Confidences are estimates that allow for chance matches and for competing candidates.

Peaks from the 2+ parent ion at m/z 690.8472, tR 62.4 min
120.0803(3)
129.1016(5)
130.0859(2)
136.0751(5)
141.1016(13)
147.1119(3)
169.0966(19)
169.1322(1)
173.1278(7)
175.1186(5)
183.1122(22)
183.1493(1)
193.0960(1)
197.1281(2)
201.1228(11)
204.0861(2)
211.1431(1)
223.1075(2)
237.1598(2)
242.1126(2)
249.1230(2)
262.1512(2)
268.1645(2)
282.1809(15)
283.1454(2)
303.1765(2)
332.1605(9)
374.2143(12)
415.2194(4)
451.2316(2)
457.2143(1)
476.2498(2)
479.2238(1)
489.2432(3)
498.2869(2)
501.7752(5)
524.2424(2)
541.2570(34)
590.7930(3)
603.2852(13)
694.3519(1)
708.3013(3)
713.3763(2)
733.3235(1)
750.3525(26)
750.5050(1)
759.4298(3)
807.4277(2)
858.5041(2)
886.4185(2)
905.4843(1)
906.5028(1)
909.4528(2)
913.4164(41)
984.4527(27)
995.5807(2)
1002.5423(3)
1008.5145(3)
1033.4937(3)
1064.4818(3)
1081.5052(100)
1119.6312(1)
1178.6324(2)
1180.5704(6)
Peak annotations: 175.1186 (y1 +R), 303.1765 (y2 +Q), 374.2143 (y3 +A), 489.2432 (y4 +D), 603.2852 (y5 +N), 750.3525 (y6 +F), 913.4164 (y7 +Y), 457.2143 (y7^2), 984.4527 (y8 +A), 1081.5052 (y9 +P), 541.2570 (y9^2), 1180.5704 (y10 +V), 590.7930 (y10^2), 201.1228 (b2 +VT), 733.3235 (y6-NH3), 1064.4818 (y9-NH3), 183.1122 (b2-H2O), 282.1809 (b3-H2O), 173.1278 (a2), 141.1016 (int PA-CO), 169.0966 (int PA), 169.1322 (int VP-CO), 197.1281 (int VP), 268.1645 (int VPA), 332.1605 (int PAY), 708.3013 (int PAYFND), 120.0803 (imm. F), 136.0751 (imm. Y)
Proposed peptides:
  VTVPAYFNDAQR: 99%
Modified residues: none | Molecular formula: C62H93N17O19 | Explained intensity: 84% | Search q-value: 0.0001 | Measured neutral mass: 1379.680 Da | Order not shown by the fragments: V1-T2

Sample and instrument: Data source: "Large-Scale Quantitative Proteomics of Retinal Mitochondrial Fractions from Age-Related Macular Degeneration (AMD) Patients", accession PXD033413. The biological source of the sample is Homo sapiens. Recorded for this sample: material: retinal pigment epithelium, organelle-enriched fraction; clinical group: no AMD (Minnesota Grading System stage 1). Digest: trypsin. The instrument was Orbitrap Fusion Lumos.